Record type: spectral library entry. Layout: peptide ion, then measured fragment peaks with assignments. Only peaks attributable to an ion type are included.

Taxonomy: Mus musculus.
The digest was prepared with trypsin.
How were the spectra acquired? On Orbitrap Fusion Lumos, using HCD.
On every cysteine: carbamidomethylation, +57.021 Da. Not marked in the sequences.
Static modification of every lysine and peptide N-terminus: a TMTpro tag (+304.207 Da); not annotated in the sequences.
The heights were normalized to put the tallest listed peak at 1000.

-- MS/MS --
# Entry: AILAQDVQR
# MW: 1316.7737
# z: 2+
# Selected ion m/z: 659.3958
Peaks
101.071/39 Imm-Q,
158.092/53 y1-NH3,
175.119/499 y1,
228.134/51 int(VQ),
244.093/71 int(QD),
286.152/137 y2-NH3,
303.178/102 y2,
305.215/136 intact tag,
315.129/78 int(AQD),
348.256/78 a1,
376.252/379 b1,
385.220/46 y3-NH3,
402.246/1000 y3,
428.215/59 int(LAQD),
489.336/374 b2,
500.248/53 y4-NH3,
517.273/54 y4,
602.421/370 b3,
645.332/67 y5,
650.883/53 parent-NH3^2,
673.457/263 b4,
716.370/165 y6,
801.517/75 b5,
829.454/253 y7,
916.543/496 b6,
942.538/285 y8,
1015.611/107 b7
Confidence: confident, 99%

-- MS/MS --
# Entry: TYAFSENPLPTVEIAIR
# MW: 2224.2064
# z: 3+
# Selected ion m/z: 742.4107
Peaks
102.055/141 Imm-E,
120.081/423 Imm-F,
136.075/87 Imm-Y,
175.119/167 y1,
305.214/100 intact tag,
331.126/109 int(SEN),
406.263/96 b1,
569.329/142 b2,
640.363/524 b3,
787.428/332 b4,
874.461/171 b5,
898.537/1000 y8,
1003.503/138 b6,
1108.676/179 y10,
1109.677/230 y10+i,
1117.547/252 b7
Confidence: confident, 99%

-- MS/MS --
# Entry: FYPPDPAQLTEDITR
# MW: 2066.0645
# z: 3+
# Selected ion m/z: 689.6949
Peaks
101.071/43 Imm-Q,
120.081/42 Imm-F,
136.076/81 Imm-Y,
141.102/96 int(PA-CO),
169.097/105 int(PA),
175.119/74 y1,
186.124/52 y3-H2O^2,
213.087/28 int(PD),
259.140/44 y2-NH3,
276.167/44 y2,
297.156/216 int(PAQ),
305.215/67 intact tag,
310.140/252 int(PPD),
346.124/32 int(TED),
389.251/185 y3,
424.288/82 a1,
452.283/479 b1,
478.230/52 int(PPDPA),
479.255/55 y8-H2O^2,
504.278/127 y4,
572.304/47 y10^2,
587.352/122 a2,
606.289/38 int(PPDPAQ),
615.347/1000 b2,
633.319/119 y5,
712.402/35 b3,
726.871/48 y13^2,
734.368/438 y6,
829.442/25 y7-H2O,
847.452/374 y7,
924.479/514 b5,
957.501/71 y8-H2O,
958.486/132 y8-NH3,
975.510/263 y8,
1046.549/141 y9,
1092.572/34 b7,
1126.573/29 y10-NH3,
1143.601/270 y10,
1258.625/30 y11,
1355.683/36 y12
Confidence: confident, 99%

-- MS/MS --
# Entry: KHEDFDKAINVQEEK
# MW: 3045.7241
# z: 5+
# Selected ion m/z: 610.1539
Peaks
102.055/100 Imm-E,
281.680/158 y2-H2O^2,
305.214/359 intact tag,
335.211/159 b3^3,
369.262/87 b1^2,
373.553/547 b4^3,
410.230/150 y4-H2O^2,
422.576/121 b5^3,
437.791/279 b2^2,
451.320/1000 y1,
460.919/910 b6^3,
502.315/93 b3^2,
559.827/296 b4^2,
562.353/186 y2-H2O,
580.363/636 y2,
605.020/380 b7^3,
628.699/863 b8^3,
666.394/404 b9^3,
690.873/251 b6^2,
691.390/224 y3-H2O,
695.407/133 int(FDK),
704.408/808 b10^3,
709.406/840 y3,
737.433/113 b11^3,
737.765/172 b11^3+i,
820.440/260 y4-NH3,
837.461/201 y4
Confidence: confident, 99%

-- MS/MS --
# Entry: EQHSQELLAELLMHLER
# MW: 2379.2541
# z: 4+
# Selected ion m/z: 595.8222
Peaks
102.055/92 Imm-E,
104.053/60 Imm-M,
110.071/373 Imm-H,
175.119/197 y1,
201.087/56 int(AE),
216.098/76 int(SQ),
243.134/56 int(EL),
269.107/86 int(MH),
277.656/298 y4^2,
304.161/116 y2,
314.171/74 int(LAE),
343.177/121 y5^2,
345.141/68 int(SQE),
350.191/119 b3^2,
371.193/61 int(QEL),
384.703/58 b4-H2O^2,
393.708/166 b4^2,
399.719/56 y6^2,
417.247/261 y3,
434.257/171 b1,
448.733/78 b5-H2O^2,
457.737/170 b5^2,
513.253/73 b6-H2O^2,
522.258/911 b6^2,
554.306/644 y4,
556.300/61 y9^2,
562.317/367 b2,
569.793/60 b7-H2O^2,
570.292/68 b7-NH3^2,
578.801/1000 b7^2,
635.343/612 b8^2,
662.349/85 b9-NH3^2,
670.862/457 b9^2,
685.346/716 y5,
699.378/116 b3,
726.378/74 b10-H2O^2,
726.875/93 b10-NH3^2,
735.382/555 b10^2,
791.924/82 b11^2,
798.431/406 y6,
911.513/194 y7,
1040.559/168 y8,
1111.596/165 y9,
1224.676/71 y10
Confidence: confident, 99%